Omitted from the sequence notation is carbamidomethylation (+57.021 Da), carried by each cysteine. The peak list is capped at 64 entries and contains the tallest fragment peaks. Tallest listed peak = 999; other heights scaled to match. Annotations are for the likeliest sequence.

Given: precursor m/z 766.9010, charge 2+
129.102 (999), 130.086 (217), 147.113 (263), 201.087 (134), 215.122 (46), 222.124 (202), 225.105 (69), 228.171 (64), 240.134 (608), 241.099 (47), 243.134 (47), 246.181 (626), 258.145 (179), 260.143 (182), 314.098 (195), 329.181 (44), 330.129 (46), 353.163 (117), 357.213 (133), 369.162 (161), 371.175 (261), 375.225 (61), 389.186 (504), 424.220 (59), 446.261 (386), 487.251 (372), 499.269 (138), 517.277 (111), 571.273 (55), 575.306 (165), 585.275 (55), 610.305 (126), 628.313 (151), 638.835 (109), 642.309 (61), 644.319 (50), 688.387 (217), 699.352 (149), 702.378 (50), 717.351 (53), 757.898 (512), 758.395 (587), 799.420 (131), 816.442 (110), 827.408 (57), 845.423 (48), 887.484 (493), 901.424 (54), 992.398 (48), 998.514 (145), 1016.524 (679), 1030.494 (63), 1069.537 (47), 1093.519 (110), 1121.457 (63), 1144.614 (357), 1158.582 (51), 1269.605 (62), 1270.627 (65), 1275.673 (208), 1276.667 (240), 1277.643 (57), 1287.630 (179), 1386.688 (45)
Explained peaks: y1-H2O+ = 129.102 | y1-NH3+ = 130.086 | y1+ = 147.113 | internal EA = 201.087 | y2-H2O+ = 228.171 | b2-H2O+ = 240.134 | internal LE = 243.134 | y2+ = 246.181 | b2+ = 258.145 | internal KM = 260.143 | internal KEA = 329.181 | internal EAE = 330.129 | y3-H2O+ = 357.213 | b3-H2O+ = 371.175 | y3+ = 375.225 | b3+ = 389.186 | y4+ = 446.261 | b4-H2O+ = 499.269 | b4+ = 517.277 | b10-NH3++ = 571.273 | y5+ = 575.306 | b5-H2O+ = 628.313 | b11++ = 644.319 | y6+ = 688.387 | b6-H2O+ = 699.352 | y12++ = 702.378 | b6+ = 717.351 | prec-H2O++ = 757.898 | prec-NH3++ = 758.395 | y7-NH3+ = 799.420 | y7+ = 816.442 | b7-H2O+ = 827.408 | b7+ = 845.423 | y8+ = 887.484 | y9-H2O+ = 998.514 | y9+ = 1016.524 | b9-H2O+ = 1069.537 | y10+ = 1144.614 | b10+ = 1158.582 | b11-H2O+ = 1269.605 | y11+ = 1275.673 | y11+ iso1 = 1276.667 | b11+ = 1287.630 | b12+ = 1386.688
Possible peptides: {"EKMKEAQLEAEVK": 0.99}
Mods: none; Elemental formula: C65H113N17O23S; Precursor error: -2.7 ppm; Explained intensity: 83%; Cleavages seen: 12 of 12; From protein: Golgi-associated PDZ and coiled-coil motif-containing protein (GOPC, Q9HD26); Organism: Homo sapiens; Order taken from the database: none

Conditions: Sampled organism(s): Homo sapiens. Proteins were subjected to digestion with trypsin. Tandem mass spectra were obtained by HCD.